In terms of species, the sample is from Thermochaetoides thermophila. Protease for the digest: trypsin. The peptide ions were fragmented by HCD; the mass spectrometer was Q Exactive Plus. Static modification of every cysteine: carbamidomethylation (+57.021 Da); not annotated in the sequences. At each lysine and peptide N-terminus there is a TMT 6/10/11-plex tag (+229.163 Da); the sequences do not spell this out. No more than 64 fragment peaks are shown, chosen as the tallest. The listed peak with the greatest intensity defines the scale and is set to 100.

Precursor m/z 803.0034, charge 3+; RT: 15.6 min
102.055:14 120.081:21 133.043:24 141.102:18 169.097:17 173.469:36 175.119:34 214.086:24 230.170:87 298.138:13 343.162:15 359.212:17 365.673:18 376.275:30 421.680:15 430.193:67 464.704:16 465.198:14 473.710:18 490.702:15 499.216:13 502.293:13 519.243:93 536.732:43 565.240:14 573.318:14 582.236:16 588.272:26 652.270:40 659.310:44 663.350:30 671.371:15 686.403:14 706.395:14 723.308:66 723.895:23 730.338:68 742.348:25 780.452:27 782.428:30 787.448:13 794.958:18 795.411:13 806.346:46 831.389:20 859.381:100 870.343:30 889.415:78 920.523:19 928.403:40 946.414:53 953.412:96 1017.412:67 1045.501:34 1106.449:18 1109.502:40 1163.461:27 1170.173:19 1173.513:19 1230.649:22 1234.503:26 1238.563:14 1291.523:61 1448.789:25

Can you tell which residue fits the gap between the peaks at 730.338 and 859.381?
The distance between the peaks is 129.043, which fits the residue mass of glutamate (E), 129.043.

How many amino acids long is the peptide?
Number of residues: 19.

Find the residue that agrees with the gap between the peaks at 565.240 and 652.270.
Observed 87.030, residue mass 87.032, matched to serine (S).

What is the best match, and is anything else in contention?
ECPNESCGAGVFM[Oxidation]ASM[Oxidation]QDR [high, 99%]

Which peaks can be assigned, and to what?
102.055 imm. E
120.081 imm. F
133.043 imm. C(cam)
175.119 y1
230.170 intact tag
359.212 b1
519.243 b2
565.240 y4
588.272 y5-64
652.270 y5
659.310 y6-64
723.308 y6
730.338 b4
806.346 y7-64
831.389 a5
859.381 b5
870.343 y7
928.403 b6-18
946.414 b6
953.412 y8-64
1017.412 y8
1106.449 b7
1109.502 y10-64
1163.461 b8
1234.503 b9
1291.523 b10
Probable second peptide in the scan: TNQITITNDK, charge 2, m/z 803.46; its peaks: y1 376.275, b3 573.318, b4 686.403, y4 706.395, b5 787.448, y6 920.523, b9 1230.649